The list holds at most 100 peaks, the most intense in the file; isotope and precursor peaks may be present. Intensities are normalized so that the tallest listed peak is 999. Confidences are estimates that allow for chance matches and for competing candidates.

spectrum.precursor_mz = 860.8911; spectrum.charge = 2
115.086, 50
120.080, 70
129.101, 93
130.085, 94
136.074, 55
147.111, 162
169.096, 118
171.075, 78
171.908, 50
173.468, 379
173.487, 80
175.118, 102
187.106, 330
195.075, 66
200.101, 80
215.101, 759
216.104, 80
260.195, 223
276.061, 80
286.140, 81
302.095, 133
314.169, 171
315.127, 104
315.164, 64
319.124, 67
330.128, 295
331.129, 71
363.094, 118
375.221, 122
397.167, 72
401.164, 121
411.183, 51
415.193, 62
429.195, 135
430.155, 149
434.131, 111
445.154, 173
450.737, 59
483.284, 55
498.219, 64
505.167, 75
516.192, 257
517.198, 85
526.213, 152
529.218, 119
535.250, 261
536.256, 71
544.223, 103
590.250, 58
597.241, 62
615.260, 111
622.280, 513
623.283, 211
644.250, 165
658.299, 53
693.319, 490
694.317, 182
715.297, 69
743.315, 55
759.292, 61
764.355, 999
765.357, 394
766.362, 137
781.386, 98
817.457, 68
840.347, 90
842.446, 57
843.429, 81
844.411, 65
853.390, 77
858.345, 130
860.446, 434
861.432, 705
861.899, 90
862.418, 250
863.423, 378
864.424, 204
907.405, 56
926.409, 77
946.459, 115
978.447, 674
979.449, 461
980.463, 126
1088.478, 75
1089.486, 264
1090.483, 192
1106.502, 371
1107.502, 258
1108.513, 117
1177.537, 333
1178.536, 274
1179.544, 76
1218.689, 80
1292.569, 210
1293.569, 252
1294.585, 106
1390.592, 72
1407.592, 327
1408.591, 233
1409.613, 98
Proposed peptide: VDVDDAQDVAASC[Carbamidomethyl]DIK (0.99)
Formula: C69H113N19O30S
Calculated mass: 1719.7621 Da
Mass error: +3.2 ppm
Matched intensity: 70%
Backbone bonds with an ion: 14 of 15
Taxon: Labeo rohita
Peak assignments: 129.101: y1-H2O; 130.085: y1-NH3; 147.111: y1; 187.106: a2; 200.101: internal-AQ; 215.101: b2; 216.104: b2 isotope; 260.195: y2; 276.061: internal-C[Carbamidomethyl]D; 286.140: internal-DVA; 302.095: internal-DDA; 314.169: b3; 315.127: internal-DAQ; 330.128: internal-DVD; 331.129: internal-DVD isotope; 363.094: internal-SC[Carbamidomethyl]D; 375.221: y3; 401.164: internal-VDDA; 411.183: b4-H2O; 429.195: b4; 430.155: internal-DDAQ; 434.131: internal-ASC[Carbamidomethyl]D; 445.154: internal-DVDD; 526.213: b5-H2O; 535.250: y4; 536.256: y4 isotope; 544.223: b5; 597.241: b6-H2O; 615.260: b6; 622.280: y5; 623.283: y5 isotope; 693.319: y6; 694.317: y6 isotope; 743.315: b7; 764.355: y7; 765.357: y7 isotope; 766.362: y7 2nd isotope; 858.345: b8; 863.423: y8; 864.424: y8 isotope; 978.447: y9; 979.449: y9 isotope; 1089.486: y10-NH3; 1090.483: y10-NH3 isotope; 1106.502: y10; 1107.502: y10 isotope; 1108.513: y10 2nd isotope; 1177.537: y11; 1178.536: y11 isotope; 1179.544: y11 2nd isotope; 1292.569: y12; 1293.569: y12 isotope; 1407.592: y13; 1408.591: y13 isotope

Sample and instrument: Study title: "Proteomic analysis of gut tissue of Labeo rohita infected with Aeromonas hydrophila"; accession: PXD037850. Source organism: Labeo rohita. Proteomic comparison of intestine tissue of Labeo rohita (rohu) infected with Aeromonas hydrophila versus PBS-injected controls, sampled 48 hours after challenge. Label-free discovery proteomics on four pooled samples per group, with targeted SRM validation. The sample: material: intestine tissue; treatment: vehicle (PBS injection); time: 48 hours post infection. The digesting enzyme was trypsin. Which instrument and fragmentation? Orbitrap Fusion and HCD.